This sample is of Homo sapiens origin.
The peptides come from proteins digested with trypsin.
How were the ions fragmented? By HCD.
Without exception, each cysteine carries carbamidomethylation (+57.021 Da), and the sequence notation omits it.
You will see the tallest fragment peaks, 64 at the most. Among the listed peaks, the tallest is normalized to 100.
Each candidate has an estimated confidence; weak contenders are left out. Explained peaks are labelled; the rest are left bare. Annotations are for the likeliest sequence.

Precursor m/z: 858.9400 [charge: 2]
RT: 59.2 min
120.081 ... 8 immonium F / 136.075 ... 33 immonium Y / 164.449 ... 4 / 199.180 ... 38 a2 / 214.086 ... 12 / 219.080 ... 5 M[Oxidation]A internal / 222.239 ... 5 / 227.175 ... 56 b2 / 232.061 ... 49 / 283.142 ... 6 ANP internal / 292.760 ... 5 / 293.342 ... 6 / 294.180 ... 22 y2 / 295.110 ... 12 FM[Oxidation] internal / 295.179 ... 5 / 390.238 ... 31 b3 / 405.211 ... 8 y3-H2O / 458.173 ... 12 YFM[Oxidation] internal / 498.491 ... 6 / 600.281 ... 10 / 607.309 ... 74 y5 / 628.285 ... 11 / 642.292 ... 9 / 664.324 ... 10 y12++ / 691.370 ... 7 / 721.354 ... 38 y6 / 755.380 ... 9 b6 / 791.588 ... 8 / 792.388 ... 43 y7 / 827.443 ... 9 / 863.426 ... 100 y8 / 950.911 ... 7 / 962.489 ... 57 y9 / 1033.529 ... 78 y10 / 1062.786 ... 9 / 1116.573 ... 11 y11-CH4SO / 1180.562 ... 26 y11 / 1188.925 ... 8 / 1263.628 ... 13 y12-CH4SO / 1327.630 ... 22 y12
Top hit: LLYFM[Oxidation]AVAANPSEFK (confidence 99%)
PTMs: oxidation on M5
Chemical formula: C81H121N17O22S
Error: +3.6 ppm
Protein match: DEP domain-containing protein 7 (DEPDC7, Q96QD5)
Position in protein: 361-375
Protein's organism: Homo sapiens